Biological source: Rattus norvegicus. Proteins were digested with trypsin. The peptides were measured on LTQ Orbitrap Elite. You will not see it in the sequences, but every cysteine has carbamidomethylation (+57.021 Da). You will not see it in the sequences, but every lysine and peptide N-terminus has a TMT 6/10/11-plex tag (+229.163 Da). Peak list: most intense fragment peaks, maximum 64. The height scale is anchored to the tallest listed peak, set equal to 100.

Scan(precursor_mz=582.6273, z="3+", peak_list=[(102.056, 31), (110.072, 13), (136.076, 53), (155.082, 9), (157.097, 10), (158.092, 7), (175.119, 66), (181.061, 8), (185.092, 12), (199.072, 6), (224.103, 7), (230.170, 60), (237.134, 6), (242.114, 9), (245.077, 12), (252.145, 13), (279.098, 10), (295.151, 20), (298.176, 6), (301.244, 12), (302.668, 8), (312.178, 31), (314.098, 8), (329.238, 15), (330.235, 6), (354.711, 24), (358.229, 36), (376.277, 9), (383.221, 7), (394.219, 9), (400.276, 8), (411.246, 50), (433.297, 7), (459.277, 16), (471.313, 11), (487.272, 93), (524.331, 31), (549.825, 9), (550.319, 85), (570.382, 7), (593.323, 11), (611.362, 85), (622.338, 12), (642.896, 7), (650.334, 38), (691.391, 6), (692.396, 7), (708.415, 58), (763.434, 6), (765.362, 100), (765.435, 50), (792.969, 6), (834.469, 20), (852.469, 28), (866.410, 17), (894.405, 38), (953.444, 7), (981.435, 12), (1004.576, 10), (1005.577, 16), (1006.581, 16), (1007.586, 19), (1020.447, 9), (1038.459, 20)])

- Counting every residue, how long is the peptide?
  13 amino acid residues.

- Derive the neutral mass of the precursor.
  Result 1744.860 Da; calc: (m/z − 1.00728) × 3.

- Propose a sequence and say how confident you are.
  - QEYDESGPSIVHR (99%)

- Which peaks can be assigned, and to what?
  102.056 -> immonium E; 110.072 -> immonium H; 136.076 -> immonium Y; 155.082 -> GP internal; 157.097 -> PS-CO internal; 158.092 -> y1-NH3; 175.119 -> y1; 185.092 -> PS internal; 224.103 -> SGP-H2O internal; 230.170 -> tag ion; 237.134 -> VH internal; 242.114 -> SGP internal; 245.077 -> DE internal; 279.098 -> YD internal; 295.151 -> y2-NH3; 298.176 -> PSI internal; 312.178 -> y2; 330.235 -> a1; 354.711 -> y6²⁺; 358.229 -> b1; 383.221 -> y7²⁺; 394.219 -> y3-NH3; 411.246 -> y3; 459.277 -> a2; 487.272 -> b2; 524.331 -> y4; 611.362 -> y5; 622.338 -> a3; 650.334 -> b3; 691.391 -> y6-NH3; 708.415 -> y6; 765.362 -> b4; 765.435 -> y7; 852.469 -> y8; 866.410 -> a5; 894.405 -> b5; 953.444 -> a6; 981.435 -> b6; 1020.447 -> b7-H2O; 1038.459 -> b7

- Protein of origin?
  Actin, cytoplasmic 2 (Actg1, P63259), residues 360 to 372 (other genes whose proteins hold it: 4).